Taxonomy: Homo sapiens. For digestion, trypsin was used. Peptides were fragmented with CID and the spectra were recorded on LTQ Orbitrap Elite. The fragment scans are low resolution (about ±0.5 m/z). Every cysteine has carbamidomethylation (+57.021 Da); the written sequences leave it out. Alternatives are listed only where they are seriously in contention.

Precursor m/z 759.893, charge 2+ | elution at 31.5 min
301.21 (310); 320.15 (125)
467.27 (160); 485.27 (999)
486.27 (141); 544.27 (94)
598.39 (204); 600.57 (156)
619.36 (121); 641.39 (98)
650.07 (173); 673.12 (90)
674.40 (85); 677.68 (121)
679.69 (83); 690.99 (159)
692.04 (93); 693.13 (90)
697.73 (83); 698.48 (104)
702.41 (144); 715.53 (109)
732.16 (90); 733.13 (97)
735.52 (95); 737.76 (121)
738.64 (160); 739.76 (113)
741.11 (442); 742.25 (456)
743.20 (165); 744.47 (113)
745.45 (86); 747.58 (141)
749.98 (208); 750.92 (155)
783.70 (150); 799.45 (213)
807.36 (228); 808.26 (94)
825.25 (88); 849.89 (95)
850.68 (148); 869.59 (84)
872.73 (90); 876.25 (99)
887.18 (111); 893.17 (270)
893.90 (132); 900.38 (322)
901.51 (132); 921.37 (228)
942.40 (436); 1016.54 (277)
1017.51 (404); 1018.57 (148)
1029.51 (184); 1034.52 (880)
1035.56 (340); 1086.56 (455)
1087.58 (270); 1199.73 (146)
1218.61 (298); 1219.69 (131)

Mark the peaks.
301.21: y3 +PGK; 485.27: y5 +PS; 598.39: y6 +L; 799.45: y8 +SN; 900.38: y9 +T; 1029.51: y10 +E; 1086.56: y11 +G; 1199.73: y12 +L; 600.57: y12^2; 650.07: y13^2 +V; 320.15: b3 +GYV; 619.36: b6 +LGE; 807.36: b8 +TS; 921.37: b9 +N; 1034.52: b10 +L; 1218.61: b12 +PS; 467.27: y5-H2O; 702.41: b7-H2O; 1016.54: b10-H2O; 1017.51: b10-NH3; 486.27: y5 isotope; 808.26: b8 isotope; 901.51: y9 isotope; 1018.57: b10-NH3 isotope; 1035.56: b10 isotope; 1087.58: y11 isotope; 1219.69: b12 isotope

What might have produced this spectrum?
GYVLGETSNLPSPGK (prob. 99%)